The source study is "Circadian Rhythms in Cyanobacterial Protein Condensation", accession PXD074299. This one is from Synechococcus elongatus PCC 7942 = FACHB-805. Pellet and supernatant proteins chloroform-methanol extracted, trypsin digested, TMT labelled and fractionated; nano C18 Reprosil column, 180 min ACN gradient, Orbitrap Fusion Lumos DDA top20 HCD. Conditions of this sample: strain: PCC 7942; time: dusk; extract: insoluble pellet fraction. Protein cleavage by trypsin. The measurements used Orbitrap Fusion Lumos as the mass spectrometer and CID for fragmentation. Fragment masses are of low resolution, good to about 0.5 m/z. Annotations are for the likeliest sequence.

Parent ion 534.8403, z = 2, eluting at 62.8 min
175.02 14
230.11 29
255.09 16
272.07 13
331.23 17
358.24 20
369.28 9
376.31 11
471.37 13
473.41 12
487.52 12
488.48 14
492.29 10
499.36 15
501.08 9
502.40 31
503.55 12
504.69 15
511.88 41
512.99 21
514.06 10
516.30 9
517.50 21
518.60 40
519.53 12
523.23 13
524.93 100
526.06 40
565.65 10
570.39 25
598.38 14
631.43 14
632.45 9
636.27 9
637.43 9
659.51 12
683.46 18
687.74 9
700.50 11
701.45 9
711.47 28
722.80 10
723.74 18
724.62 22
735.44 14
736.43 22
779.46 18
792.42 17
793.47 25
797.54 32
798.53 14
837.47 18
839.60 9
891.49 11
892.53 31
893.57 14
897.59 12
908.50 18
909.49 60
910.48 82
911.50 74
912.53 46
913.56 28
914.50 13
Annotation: b5 (797.54) | y6 (711.47) | b3 (570.39) | b1 (358.24) | b5-H2O (779.46) | b4 (683.46) | y4 (499.36) | y1 (175.02) | y5 (598.38) | b5 M+1 (798.53) | y2 (272.07) | b2 (471.37)
Assignment: (+229.16)-QLVLNPR
Posterior probability: 99%
Alternative assignments: -
Mods: a TMT 6/10/11-plex tag on the N-terminus
Error: +0.6 ppm
Matched intensity: 16%
Bonds covered: 6 of 6
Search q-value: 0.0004
Precursor neutral mass: 1067.666 Da
Order not shown by the fragments: none